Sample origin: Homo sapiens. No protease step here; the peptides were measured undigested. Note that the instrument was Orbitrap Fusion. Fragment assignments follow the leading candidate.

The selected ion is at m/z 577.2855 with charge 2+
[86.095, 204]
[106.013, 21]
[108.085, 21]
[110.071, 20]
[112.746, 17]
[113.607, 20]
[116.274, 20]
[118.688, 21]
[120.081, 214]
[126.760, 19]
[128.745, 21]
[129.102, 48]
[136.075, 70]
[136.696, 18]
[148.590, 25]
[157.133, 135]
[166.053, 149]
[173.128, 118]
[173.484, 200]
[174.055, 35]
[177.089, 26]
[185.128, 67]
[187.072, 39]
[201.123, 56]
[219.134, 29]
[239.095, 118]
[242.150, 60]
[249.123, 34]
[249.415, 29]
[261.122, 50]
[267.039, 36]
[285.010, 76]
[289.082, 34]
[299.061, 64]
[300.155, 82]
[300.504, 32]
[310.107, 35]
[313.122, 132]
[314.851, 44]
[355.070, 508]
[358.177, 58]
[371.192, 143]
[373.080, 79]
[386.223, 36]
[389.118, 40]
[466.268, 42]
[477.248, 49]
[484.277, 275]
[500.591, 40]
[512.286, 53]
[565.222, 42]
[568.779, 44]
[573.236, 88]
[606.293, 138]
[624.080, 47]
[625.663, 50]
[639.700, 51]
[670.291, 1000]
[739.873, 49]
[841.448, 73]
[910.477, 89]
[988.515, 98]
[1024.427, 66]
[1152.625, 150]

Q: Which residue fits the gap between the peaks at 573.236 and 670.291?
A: It works out to 97.055, which fits proline (P) (residue mass 97.053).

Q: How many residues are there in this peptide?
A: 10 residues.

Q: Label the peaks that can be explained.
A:
* 86.10 = L/I immonium
* 120.08 = F immonium
* 136.08 = Y immonium
* 157.13 = a2
* 166.05 = y1
* 185.13 = b2
* 187.07 = int(GE)
* 242.15 = b3
* 249.12 = y2-CH4SO
* 261.12 = int(PY)
* 300.16 = int(IGE)
* 313.12 = y2
* 358.18 = int(PPY)
* 371.19 = b4
* 466.27 = b5-H2O
* 484.28 = b5
* 573.24 = y4
* 606.29 = y5-CH4SO
* 670.29 = y5
* 841.45 = b8
* 988.52 = b9

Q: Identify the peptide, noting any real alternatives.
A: AIGELPPYFM(+15.99)
Confidence: 99%

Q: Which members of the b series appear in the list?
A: b2, b3, b4, b5, b8 and b9.

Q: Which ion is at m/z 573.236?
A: Ion: y4. m/z: 573.236. Corresponds to the last 4 residues (PYFM), charge 1+.

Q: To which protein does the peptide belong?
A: Vacuole membrane protein 1 (VMP1, Q96GC9), residues 199 to 208.